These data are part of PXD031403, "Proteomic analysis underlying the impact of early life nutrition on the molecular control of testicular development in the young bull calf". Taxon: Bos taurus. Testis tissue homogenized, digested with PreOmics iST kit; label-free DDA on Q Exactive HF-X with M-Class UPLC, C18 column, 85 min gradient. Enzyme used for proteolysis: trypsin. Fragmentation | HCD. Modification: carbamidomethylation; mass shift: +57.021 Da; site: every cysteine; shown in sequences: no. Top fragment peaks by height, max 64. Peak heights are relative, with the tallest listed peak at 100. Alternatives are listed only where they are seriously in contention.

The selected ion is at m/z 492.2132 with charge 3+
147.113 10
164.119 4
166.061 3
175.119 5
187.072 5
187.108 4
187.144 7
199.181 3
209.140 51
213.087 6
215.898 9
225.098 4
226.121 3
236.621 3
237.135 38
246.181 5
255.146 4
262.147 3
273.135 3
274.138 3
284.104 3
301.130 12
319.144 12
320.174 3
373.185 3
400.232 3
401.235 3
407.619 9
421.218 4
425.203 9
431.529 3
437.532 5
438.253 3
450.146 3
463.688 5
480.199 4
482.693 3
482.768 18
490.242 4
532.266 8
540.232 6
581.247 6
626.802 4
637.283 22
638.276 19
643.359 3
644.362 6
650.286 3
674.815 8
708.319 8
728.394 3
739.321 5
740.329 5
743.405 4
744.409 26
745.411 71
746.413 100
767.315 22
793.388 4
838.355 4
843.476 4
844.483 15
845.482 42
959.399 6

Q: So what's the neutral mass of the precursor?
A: It is 1473.618 Da, since (m/z − 1.00728) × 3 gives that value.

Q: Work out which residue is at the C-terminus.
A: It is lysine (K).

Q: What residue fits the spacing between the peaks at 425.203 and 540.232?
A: Subtraction gives 115.029, which matches the residue mass of aspartate (D) (115.027).

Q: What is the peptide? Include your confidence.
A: RYTCGEAPDYDK
How sure: 99%

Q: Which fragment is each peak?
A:
* 147.113 = y1
* 319.144 = y5(2+)
* 320.174 = b2
* 421.218 = b3
* 425.203 = y3
* 540.232 = y4
* 581.247 = b4
* 637.283 = y5
* 638.276 = b5
* 708.319 = y6
* 739.321 = a6
* 767.315 = b6
* 838.355 = b7

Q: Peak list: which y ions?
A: y1, y3, y4, y5 and y6.

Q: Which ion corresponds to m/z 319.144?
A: The peak at m/z 319.144 is the ion y5(2+), which here means the last 5 residues (PDYDK), charge 2+.

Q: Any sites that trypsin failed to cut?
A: Missed sites: 1, after R1.

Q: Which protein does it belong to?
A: Glutathione S-transferase (GSTM3, Q2KIV8), residues 36 to 47.